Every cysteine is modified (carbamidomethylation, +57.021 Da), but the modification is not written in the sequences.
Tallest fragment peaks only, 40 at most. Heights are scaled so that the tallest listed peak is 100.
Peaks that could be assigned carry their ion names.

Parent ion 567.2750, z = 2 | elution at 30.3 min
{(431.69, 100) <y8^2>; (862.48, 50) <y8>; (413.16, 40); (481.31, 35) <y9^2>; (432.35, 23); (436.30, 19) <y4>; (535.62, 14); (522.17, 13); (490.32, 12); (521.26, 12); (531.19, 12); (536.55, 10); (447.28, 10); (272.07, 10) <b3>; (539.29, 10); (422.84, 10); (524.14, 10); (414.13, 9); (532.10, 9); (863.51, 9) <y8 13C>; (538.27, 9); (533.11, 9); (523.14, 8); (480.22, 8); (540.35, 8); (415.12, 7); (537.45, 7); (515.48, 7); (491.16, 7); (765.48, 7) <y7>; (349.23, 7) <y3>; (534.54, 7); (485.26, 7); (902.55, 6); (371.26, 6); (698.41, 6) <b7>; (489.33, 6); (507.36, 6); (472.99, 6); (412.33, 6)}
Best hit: GDVPDTLSSSR
Estimated confidence: secure
Competing matches: none close
PTMs: none
Chemical formula: C45H76N14O20
Error: -0.5 ppm
Explained intensity: 44%
Bonds covered: 5 of 10
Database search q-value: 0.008
Protein's organism: Trypanosoma cruzi
Neutral mass: 1132.535 Da
Residues whose order the peaks leave open: G1-D2, D5-L7, S9-R11

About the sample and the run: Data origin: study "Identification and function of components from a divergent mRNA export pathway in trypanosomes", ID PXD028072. This sample is of Trypanosoma cruzi Dm28c origin. Sample details: strain: Dm28c; genotype: wild type. The protease used was trypsin. What were the spectra measured on? LTQ Orbitrap XL ETD. MS2 resolution: low (0.5 m/z tolerance).